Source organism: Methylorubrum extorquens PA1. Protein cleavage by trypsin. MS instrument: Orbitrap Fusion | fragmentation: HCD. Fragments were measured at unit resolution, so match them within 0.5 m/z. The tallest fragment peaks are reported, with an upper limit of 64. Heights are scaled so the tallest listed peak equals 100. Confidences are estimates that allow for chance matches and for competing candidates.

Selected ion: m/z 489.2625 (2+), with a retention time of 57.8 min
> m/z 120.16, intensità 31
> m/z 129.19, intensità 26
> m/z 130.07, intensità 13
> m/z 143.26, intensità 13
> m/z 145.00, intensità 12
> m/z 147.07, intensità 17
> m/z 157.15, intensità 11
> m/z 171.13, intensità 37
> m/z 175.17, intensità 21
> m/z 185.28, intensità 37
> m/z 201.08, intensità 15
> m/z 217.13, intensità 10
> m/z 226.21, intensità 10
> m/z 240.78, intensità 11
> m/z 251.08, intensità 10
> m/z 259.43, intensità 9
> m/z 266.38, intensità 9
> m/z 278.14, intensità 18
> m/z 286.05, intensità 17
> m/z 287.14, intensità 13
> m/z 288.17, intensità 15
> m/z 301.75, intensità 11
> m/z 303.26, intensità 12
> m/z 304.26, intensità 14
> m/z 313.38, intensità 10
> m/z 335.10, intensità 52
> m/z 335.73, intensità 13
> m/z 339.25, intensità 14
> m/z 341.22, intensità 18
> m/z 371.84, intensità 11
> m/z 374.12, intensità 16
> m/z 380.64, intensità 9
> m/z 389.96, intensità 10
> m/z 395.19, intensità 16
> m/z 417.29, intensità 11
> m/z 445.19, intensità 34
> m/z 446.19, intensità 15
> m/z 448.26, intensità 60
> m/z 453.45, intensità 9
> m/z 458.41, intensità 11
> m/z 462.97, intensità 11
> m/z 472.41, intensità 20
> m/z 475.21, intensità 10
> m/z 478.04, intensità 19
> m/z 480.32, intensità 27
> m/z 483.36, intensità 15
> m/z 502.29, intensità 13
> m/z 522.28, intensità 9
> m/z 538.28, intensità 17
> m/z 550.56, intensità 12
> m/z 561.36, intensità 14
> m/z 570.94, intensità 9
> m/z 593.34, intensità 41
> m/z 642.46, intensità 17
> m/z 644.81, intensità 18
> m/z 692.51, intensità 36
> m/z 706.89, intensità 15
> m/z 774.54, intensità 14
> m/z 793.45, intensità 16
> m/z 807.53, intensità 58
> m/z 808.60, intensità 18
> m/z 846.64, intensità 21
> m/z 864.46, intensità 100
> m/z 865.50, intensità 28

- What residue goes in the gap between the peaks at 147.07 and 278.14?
  Delta = 131.07; match: methionine (M) (residue mass 131.04).

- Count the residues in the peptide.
  Its length is 9 residues.

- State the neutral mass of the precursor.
  976.510 Da, obtained as 2 × (m/z − 1.00728).

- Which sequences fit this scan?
  IGDMIIGMK (confidence 99%)

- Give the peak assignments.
  147.07 (y1), 171.13 (b2), 278.14 (y2), 286.05 (b3), 335.10 (y3), 448.26 (y4), 480.32 (precursor-H2O 2+), 561.36 (y5), 692.51 (y6), 807.53 (y7), 808.60 (y7 13C), 864.46 (y8), 865.50 (y8 13C)

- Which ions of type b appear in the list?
  b2 and b3.

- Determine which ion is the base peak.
  Ion: y8. m/z: 864.46. Corresponds to the last 8 residues (GDMIIGMK), charge 1+.